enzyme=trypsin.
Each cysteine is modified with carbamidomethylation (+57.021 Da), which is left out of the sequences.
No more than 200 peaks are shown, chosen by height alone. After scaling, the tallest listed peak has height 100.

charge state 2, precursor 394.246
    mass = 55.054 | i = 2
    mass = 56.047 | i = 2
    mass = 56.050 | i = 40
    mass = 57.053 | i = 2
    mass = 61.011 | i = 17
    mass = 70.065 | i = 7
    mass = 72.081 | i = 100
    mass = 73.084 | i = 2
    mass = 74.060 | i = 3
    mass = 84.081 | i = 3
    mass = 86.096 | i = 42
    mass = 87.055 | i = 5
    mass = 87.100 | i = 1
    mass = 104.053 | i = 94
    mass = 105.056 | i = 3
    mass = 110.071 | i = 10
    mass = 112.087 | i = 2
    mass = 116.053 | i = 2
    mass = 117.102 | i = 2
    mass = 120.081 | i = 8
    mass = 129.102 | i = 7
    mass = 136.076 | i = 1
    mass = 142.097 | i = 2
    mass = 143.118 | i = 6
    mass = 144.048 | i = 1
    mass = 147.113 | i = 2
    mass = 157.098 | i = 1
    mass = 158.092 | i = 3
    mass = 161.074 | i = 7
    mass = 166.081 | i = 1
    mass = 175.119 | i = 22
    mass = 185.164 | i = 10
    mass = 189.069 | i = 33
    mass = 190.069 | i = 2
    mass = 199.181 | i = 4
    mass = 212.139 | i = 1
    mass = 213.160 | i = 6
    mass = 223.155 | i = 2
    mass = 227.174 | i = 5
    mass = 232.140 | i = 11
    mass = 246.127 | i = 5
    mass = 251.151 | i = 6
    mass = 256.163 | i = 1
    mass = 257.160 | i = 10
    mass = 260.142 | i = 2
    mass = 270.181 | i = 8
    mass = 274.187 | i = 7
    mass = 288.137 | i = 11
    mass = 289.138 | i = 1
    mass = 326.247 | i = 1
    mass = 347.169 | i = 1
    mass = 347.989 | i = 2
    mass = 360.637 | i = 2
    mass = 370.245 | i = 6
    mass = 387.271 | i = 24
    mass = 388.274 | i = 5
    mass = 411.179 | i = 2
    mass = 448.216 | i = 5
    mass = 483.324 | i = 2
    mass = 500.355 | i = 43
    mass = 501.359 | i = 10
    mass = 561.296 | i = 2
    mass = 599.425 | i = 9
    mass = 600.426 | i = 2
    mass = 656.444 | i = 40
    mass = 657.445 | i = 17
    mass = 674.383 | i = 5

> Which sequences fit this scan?
  MGVLIVR, probability 99%

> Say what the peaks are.
175.119 y1, 274.187 y2, 387.271 y3, 500.355 y4, 599.425 y5, 656.444 y6, 189.069 b2, 288.137 b3, 158.092 y1-NH3, 257.160 y2-NH3, 370.245 y3-NH3, 483.324 y4-NH3, 161.074 a2, 260.142 a3, 129.102 internal GV-CO, 157.098 internal GV, 185.164 internal VL-CO, 199.181 internal LI-CO, 213.160 internal VL, 227.174 internal LI, 270.181 internal GVL, 72.081 immonium V, 86.096 immonium L/I, 104.053 immonium M, 112.087 immonium R-NH3, 73.084 immonium V iso1, 87.100 immonium L/I iso1, 105.056 immonium M iso1, 289.138 b3 iso1, 388.274 y3 iso1, 501.359 y4 iso1, 600.426 y5 iso1, 657.445 y6 iso1
Probably mixed in: VCLHLITDGR/3 at m/z 395.21, with 232.140 y2, 347.169 y3, 448.216 y4, 561.296 y5, 674.383 y6